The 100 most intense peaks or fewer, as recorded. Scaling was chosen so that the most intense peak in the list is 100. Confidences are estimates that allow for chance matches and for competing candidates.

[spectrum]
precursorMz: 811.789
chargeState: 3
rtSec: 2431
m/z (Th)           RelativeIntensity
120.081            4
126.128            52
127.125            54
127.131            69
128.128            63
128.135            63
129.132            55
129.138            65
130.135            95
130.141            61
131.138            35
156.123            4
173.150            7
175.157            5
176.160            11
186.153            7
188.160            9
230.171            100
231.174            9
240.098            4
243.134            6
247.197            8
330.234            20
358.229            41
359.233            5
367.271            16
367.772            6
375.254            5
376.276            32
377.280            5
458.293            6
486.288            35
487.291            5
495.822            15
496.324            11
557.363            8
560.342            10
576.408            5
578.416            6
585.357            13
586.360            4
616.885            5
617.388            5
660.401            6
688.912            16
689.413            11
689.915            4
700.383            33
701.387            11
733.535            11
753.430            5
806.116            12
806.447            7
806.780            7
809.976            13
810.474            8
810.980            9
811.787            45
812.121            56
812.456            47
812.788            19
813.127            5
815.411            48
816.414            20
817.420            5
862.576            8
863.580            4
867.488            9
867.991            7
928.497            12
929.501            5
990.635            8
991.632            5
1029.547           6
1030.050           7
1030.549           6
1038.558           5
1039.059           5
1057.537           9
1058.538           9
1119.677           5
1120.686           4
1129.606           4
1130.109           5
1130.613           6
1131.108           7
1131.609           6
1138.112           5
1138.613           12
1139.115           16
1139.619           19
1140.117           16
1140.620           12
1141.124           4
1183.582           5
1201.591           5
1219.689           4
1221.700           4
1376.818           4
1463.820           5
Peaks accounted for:
y1	376.276
y2	733.535
y2++	367.271
y3	862.576
y4	990.635
y4++	495.822
y5	1119.677
y5++	560.342
y6++	616.885
y7++	660.401
y8	1376.818
y8++	688.912
y9++	753.430
y10++	809.976
y11++	867.488
y14++	1038.558
b1	358.229
b2	486.288
b3	585.357
b4	700.383
b5	815.411
b6	928.497
b7	1057.537
b9	1201.591
b14++	1029.547
b9-H2O	1183.582
a1	330.234
a2	458.293
a3	557.363
p-NH3+++	806.116
p+++	811.787
internal-LE	243.134
intact tag	230.171
tag reporter	126.128
tag reporter	127.125
tag reporter	127.131
tag reporter	128.128
tag reporter	128.135
tag reporter	129.132
tag reporter	129.138
tag reporter	130.135
tag reporter	130.141
tag reporter	131.138
intact tag M+1	231.174
b1 M+1	359.233
y2++ M+1	367.772
y1 M+1	377.280
b2 M+1	487.291
y4++ M+1	496.324
b3 M+1	586.360
y6++ M+1	617.388
y8++ M+1	689.413
y8++ M+2	689.915
b4 M+1	701.387
p-NH3+++ M+1	806.447
p-NH3+++ M+2	806.780
y10++ M+1	810.474
y10++ M+2	810.980
p+++ M+1	812.121
p+++ M+2	812.456
p+++ M+3	812.788
b5 M+1	816.414
b5 M+2	817.420
y3 M+1	863.580
y11++ M+1	867.991
b6 M+1	929.501
y4 M+1	991.632
b14++ M+1	1030.050
b14++ M+2	1030.549
y14++ M+1	1039.059
b7 M+1	1058.538
y5 M+1	1120.686
Peptide: [TMT6plex]-QQVDDLEGSLEQEK[TMT6plex]K[TMT6plex] (prob. 99%)
Modified residues: a TMT 6/10/11-plex tag on the N-terminus, a TMT 6/10/11-plex tag on K14 and a TMT 6/10/11-plex tag on K15; Calculated monoisotopic mass: 2432.3367 Da; Explained intensity: 88%; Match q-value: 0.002; Order not fixed by the main ion series: none

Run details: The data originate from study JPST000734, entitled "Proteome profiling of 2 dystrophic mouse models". The sample analysed here came from Mus musculus. The sample: strain: C57BL/6 background; material: tibialis anterior muscle; health: mixed: healthy and Duchenne muscular dystrophy models; time: 80 weeks of age; multiplexed genotypes: wild type, mdx, mdx52 (3 mice each); fraction: IEF fraction 32. Cleaved with trypsin. Fragmentation was carried out by HCD, with Q Exactive as the instrument.